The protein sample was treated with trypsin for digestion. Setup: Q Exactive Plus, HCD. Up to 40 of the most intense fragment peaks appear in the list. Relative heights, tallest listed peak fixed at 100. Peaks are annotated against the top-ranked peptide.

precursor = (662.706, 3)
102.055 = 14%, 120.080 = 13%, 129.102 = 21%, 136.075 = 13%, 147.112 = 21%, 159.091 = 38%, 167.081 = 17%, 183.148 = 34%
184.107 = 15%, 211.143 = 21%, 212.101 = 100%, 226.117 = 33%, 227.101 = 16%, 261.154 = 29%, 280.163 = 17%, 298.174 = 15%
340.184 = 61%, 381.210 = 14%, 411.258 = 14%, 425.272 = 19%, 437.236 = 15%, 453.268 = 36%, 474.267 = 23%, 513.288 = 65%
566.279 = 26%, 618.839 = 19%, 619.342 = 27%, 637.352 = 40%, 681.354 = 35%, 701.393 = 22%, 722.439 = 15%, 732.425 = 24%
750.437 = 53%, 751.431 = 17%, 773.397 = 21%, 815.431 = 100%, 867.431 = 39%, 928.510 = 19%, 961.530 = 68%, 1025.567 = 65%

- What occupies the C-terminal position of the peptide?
  That is lysine (K).

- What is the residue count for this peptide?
  Peptide length = 18 residues.

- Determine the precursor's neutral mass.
  From (m/z − 1.00728) × 3 we get 1985.096 Da.

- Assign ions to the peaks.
  Imm-E = 102.06, y1-H2O+ = 129.10, y1+ = 147.11, a2+ = 183.15, internal PN-CO = 184.11, b2+ = 211.14, internal PN = 212.10, internal PE = 227.10, y2+ = 261.15, internal IPS-H2O = 280.16, internal IPS = 298.17, b3+ = 340.18, internal IPSI = 411.26, a4+ = 425.27, internal PEIP = 437.24, b4+ = 453.27, y4+ = 474.27, y9++ = 513.29, y11++ = 618.84, b6-H2O+ = 619.34, b6+ = 637.35, y6+ = 701.39, a7+ = 722.44, b7-H2O+ = 732.43, b7+ = 750.44, y7+ = 815.43, y8+ = 928.51, b9+ = 961.53, y9+ = 1025.57

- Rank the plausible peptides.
  LPEIPSIPNPLNNLNVNK
ID confidence: 0.95

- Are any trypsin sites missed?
  Zero.

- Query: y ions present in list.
  y1, y2, y4, y6, y7, y8, y9 and y11.

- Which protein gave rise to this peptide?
  Uncharacterized protein (AXG93_684s1370, A0A176W709), residues 270 to 287.

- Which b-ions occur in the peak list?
  b2, b3, b4, b6, b7 and b9.